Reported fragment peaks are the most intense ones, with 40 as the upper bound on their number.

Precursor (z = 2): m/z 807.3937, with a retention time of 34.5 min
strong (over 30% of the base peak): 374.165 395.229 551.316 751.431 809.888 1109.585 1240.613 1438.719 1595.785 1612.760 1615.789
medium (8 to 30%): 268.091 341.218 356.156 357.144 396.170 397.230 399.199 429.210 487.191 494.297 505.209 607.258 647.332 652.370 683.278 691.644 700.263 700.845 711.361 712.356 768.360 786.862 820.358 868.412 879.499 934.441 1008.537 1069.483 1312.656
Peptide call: SSQAMTEQVTGVFTK (prob. 99%)
Modified residues: none
Formula: C68H112N18O25S
Calculated monoisotopic mass: 1612.7767 Da
Mass error: -2.4 ppm
Matched intensity: 50%
Protein: Signal recognition particle receptor FtsY (ftsY, A0A0H3CEE0)
Residues: 22-36
Order not fixed by the main ion series: S1-A4, F13-K15
Fragment assignments: 356.156 [b4-18] | 357.144 [b4-17] | 374.165 [b4] | 395.229 [y3] | 487.191 [b5-18] | 494.297 [y4] | 505.209 [b5] | 551.316 [y5] | 647.332 [y12-18^2] | 652.370 [y6] | 711.361 [y13-18^2] | 751.431 [y7] | 879.499 [y8] | 1008.537 [y9] | 1109.585 [y10] | 1240.613 [y11]

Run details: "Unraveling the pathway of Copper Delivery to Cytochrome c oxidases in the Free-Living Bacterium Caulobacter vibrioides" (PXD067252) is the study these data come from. Species: Caulobacter vibrioides NA1000. Recorded for this sample: strain: NA1000; material: whole cells. The sample was digested using trypsin. Spectra were acquired on timsTOF Pro.